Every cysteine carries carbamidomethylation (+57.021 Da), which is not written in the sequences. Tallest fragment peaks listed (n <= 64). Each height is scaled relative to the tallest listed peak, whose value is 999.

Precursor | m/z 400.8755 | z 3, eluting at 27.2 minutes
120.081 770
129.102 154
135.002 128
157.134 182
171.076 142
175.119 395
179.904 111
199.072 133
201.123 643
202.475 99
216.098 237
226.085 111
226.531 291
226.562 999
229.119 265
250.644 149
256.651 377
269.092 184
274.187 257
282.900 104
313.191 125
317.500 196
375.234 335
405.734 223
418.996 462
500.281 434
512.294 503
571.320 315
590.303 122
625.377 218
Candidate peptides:
1. NEFNALHTVR (secure, 99%)
Formula: C52H81N17O16
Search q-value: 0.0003
Measured neutral mass: 1199.605 Da
Order not shown by the fragments: N1-F3, N4-A5
Matched peaks:
m/z 175.119: y1
m/z 274.187: y2
m/z 375.234: y3
m/z 512.294: y4
m/z 256.651: y4^2+
m/z 625.377: y5
m/z 313.191: y5^2+
m/z 405.734: y7^2+
m/z 226.085: b2-18
m/z 216.098: a2
m/z 201.123: int(TV)
m/z 120.081: immonium F

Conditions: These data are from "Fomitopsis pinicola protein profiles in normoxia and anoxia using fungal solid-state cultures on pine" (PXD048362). The sample was taken from Fomitopsis pinicola. The protease here was trypsin. What were the spectra measured on? Orbitrap Exploris 480.